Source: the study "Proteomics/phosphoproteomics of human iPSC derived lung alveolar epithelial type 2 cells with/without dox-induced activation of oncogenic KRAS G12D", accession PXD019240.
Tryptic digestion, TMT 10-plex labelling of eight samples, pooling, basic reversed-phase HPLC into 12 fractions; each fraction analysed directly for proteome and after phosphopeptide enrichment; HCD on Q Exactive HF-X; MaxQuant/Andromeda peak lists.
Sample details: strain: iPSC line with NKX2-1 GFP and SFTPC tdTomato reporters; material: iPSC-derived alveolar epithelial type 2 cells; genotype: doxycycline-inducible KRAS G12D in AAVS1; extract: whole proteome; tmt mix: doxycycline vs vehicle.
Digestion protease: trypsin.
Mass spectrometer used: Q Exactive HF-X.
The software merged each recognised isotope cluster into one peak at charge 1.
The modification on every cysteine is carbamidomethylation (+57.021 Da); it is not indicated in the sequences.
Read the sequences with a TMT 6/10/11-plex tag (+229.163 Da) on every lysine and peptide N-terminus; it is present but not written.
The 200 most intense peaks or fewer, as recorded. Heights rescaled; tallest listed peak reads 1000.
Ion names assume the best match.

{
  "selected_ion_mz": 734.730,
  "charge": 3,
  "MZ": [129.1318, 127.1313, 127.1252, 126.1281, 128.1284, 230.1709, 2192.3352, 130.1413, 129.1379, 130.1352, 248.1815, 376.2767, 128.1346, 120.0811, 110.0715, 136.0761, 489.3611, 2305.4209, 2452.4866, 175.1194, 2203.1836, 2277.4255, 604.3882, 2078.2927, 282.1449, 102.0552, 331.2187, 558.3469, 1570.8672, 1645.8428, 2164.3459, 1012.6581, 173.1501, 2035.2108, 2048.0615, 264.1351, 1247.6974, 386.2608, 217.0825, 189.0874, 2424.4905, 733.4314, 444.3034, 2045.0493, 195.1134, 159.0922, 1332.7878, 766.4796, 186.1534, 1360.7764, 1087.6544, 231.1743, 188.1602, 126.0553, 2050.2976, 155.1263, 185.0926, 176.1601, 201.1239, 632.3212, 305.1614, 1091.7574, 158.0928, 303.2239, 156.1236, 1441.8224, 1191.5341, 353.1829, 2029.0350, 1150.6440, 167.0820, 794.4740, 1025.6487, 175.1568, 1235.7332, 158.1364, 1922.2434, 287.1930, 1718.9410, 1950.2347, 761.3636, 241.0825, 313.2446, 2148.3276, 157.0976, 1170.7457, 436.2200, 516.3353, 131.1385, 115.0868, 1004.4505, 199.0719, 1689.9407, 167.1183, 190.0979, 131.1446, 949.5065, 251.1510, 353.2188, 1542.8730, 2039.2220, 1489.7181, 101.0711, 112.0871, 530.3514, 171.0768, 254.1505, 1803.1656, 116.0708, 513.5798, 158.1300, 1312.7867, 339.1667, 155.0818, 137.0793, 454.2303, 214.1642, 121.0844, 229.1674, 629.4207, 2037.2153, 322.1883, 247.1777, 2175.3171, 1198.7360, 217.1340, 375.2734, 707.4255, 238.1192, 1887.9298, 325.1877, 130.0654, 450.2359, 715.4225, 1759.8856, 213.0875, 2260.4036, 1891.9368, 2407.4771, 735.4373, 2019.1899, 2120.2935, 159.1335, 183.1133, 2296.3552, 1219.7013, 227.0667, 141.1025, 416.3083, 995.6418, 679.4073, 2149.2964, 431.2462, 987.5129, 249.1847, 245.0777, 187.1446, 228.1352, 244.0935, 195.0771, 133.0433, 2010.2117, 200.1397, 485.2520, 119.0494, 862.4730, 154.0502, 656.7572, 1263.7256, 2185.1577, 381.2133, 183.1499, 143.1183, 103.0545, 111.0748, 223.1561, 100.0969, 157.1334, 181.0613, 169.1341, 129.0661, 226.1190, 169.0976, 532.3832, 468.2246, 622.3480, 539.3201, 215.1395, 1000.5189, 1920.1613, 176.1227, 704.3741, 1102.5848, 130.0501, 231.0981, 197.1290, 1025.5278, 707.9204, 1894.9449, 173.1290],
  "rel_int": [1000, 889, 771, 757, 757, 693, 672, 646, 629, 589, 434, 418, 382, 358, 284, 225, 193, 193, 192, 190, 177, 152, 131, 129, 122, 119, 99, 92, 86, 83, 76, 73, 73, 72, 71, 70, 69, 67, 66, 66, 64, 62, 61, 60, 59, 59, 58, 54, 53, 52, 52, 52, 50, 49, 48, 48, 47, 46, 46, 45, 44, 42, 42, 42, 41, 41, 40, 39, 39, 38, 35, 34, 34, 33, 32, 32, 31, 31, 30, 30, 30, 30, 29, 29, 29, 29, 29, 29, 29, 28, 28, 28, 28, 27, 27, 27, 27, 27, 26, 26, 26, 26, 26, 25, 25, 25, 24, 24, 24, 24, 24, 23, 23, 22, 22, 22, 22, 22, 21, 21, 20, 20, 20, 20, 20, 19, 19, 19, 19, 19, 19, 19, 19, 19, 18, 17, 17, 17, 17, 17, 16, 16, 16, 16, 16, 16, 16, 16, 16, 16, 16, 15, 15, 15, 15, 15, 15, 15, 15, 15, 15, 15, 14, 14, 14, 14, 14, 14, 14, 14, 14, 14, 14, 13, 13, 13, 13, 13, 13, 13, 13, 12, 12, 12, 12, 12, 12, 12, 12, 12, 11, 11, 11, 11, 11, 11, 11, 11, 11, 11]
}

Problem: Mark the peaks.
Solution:
| m/z | ion |
|---|---|
| 102.0552 | imm(E) |
| 112.0871 | imm(R-NH3) |
| 120.0811 | imm(F) |
| 121.0844 | imm(F) isotope |
| 126.1281 | reporter |
| 127.1252 | reporter |
| 127.1313 | reporter |
| 128.1284 | reporter |
| 128.1346 | reporter |
| 129.1318 | reporter |
| 129.1379 | reporter |
| 130.1352 | reporter |
| 130.1413 | reporter |
| 131.1385 | reporter |
| 131.1446 | reporter |
| 136.0761 | imm(Y) |
| 137.0793 | imm(Y) isotope |
| 158.0928 | y1-NH3+ |
| 159.0922 | imm(W) |
| 175.1194 | y1+ |
| 176.1227 | y1+ isotope |
| 230.1709 | whole tag |
| 231.1743 | whole tag isotope |
| 303.2239 | a1+ |
| 305.1614 | y2-NH3+ |
| 322.1883 | y2+ |
| 331.2187 | b1+ |
| 416.3083 | a2+ |
| 444.3034 | b2+ |
| 468.2246 | y3-NH3+ |
| 485.2520 | y3+ |
| 530.3514 | a3+ |
| 558.3469 | b3+ |
| 632.3212 | y4+ |
| 761.3636 | y5+ |
| 1004.4505 | y7+ |
| 1012.6581 | b5+ |
| 1170.7457 | a6+ |
| 1198.7360 | b6+ |
| 1312.7867 | b7+ |
| 1441.8224 | b8+ |
| 1542.8730 | a9+ |
| 1570.8672 | b9+ |

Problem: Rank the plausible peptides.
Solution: {"TLNPKWNEEFYFR": 0.99}

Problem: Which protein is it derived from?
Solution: E3 ubiquitin-protein ligase NEDD4-like (NEDD4L, Q96PU5), residues 69 to 81.

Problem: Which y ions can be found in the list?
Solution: y1, y2, y3, y4, y5 and y7.